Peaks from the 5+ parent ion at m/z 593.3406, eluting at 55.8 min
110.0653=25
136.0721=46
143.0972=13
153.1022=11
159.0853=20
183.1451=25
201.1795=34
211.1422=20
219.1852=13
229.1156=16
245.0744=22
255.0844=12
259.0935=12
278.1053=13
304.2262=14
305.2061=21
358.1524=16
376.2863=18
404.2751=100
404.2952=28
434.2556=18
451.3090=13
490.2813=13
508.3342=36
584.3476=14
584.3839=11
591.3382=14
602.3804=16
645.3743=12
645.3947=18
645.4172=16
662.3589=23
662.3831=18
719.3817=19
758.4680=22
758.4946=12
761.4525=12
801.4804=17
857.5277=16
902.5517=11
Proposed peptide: (+304.21)-VPTVGVVYNPIIDELFTGVHGK(+304.21) (0.90)
Mods: an iTRAQ 8-plex tag on the N-terminus and an iTRAQ 8-plex tag on K22 | Formula: C124[13C]14H220N32[15N]2O37 | Monoisotopic mass: 2961.6789 Da | Bonds covered: 9 of 21 | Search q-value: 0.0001 | Residues the ladder does not order: P2-T3, V4-G5, V7-F16, G18-V19
Ion assignments: 136.07 -> imm Y, 376.29 -> a1, 404.28 -> b1, 451.31 -> y1, 508.33 -> y2, 602.38 -> b3, 645.39 -> y3, 758.47 -> b5, 801.48 -> y5, 857.53 -> b6, 902.55 -> y6

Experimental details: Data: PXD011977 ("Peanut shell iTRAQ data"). This one is from Arachis hypogaea. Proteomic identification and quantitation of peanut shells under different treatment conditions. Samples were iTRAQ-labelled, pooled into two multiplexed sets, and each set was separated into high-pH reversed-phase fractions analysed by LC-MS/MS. The proteins were cleaved with trypsin. These spectra were measured on TripleTOF 5600.